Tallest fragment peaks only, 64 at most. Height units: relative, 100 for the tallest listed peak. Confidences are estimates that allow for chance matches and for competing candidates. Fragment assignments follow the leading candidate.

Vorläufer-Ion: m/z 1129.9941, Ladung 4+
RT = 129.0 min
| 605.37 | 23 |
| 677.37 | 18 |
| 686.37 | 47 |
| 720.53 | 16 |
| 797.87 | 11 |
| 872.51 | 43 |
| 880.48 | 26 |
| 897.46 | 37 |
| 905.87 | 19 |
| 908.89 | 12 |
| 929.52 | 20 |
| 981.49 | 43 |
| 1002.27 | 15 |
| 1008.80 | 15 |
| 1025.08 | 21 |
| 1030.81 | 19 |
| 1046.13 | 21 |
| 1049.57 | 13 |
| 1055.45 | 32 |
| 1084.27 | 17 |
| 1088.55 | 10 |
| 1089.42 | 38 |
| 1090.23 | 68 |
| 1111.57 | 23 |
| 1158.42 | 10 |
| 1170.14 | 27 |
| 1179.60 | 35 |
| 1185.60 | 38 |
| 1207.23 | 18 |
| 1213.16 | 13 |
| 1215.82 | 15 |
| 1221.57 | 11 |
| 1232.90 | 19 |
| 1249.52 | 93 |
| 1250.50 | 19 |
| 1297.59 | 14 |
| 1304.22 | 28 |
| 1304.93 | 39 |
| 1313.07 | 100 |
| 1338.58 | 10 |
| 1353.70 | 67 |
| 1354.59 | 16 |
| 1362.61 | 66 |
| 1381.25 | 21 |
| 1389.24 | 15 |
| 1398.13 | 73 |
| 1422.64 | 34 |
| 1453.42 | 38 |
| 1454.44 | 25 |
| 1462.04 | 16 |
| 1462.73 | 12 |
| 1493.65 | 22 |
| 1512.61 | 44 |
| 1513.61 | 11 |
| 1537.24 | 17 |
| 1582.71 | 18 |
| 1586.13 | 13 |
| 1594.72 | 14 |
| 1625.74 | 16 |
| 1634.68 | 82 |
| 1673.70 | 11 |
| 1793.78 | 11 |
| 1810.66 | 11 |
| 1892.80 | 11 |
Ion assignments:
- y3 +TQK(tmt), 605.37
- y4 +D, 720.53
- y5 +C(cam), 880.48
- y6 +T, 981.49
- y8 +GF, 1185.60
- y10 +PA, 1353.70
- y10++, 677.37
- y12 +C(cam)C(cam), 1673.70
- y13++ +H, 905.87
- y16++ +DHI, 1088.55
- y18++ +C(cam)E, 1232.90
- y19++ +C(cam), 1313.07
- y20++ +V, 1362.61
- y20+++, 908.89
- y21++ +A, 1398.13
- y22++ +Q, 1462.04
- y23++ +T, 1512.61
- y23+++, 1008.80
- y24++ +F, 1586.13
- y25++ +P, 1634.68
- y25+++, 1090.23
- b5, 686.37
- b6 +W, 872.51
- b7 +G, 929.52
- b8 +C(cam), 1089.42
- b9 +C(cam), 1249.52
- b11 +PF, 1493.65
- b12 +T, 1594.72
- b12++, 797.87
- b14++ +QA, 897.46
- b15 +V, 1892.80
- b20++, 1297.59
- b22++ +IH, 1422.64
- b23+++ +C(cam), 1002.27
- b24++ +C(cam), 1582.71
- b24+++, 1055.45
- b28+++, 1179.60
- b31+++ +TC(cam)D, 1304.93
- b32+++ +T, 1338.58
- b33+++ +Q, 1381.25
- y19-H2O++, 1304.22
- y21-H2O++, 1389.24
- y25-H2O++, 1625.74
- a9, 1221.57
- y7-NH3 or b26+++, 1111.57
- b14 or y13-NH3, 1793.78
- b9 iso1, 1250.50
- y10 iso1, 1354.59
Candidates:
#1 (tmt)-LQSGAWGC(cam)C(cam)PFTQAVC(cam)C(cam)EDHIHC(cam)C(cam)PAGFTC(cam)DTQK(tmt) (confidence 99%)
Mods: a TMT 6/10/11-plex tag on the N-terminus, carbamidomethylation on C8, carbamidomethylation on C9, carbamidomethylation on C16, carbamidomethylation on C17, carbamidomethylation on C23, carbamidomethylation on C24, carbamidomethylation on C30 and a TMT 6/10/11-plex tag on K34
Elemental formula: C183[13C]8H288N52[15N]2O59S7
Precursor mass error: +0.5 ppm
Matched intensity: 84%
Bond coverage: 25 of 33
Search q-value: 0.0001
Species: Homo sapiens
Stretches of unproven order: L1-A5, C17-E18, D19-H20, P25-A26, G27-F28

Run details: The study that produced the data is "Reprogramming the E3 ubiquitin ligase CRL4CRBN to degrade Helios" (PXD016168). Material from Homo sapiens was analysed. Sample details: run type: fraction series; strain: Jurkat; material: cells; health: T-cell acute lymphoblastic leukemia cell line; time: 4 hours; tmt channels: vehicle (DMSO) x3, ALV1 1 µM, ALV2 1 µM; fraction: 3. Digestion protease: trypsin. These are CID spectra acquired on Orbitrap Fusion Lumos. MS2 resolution: low (0.5 m/z tolerance).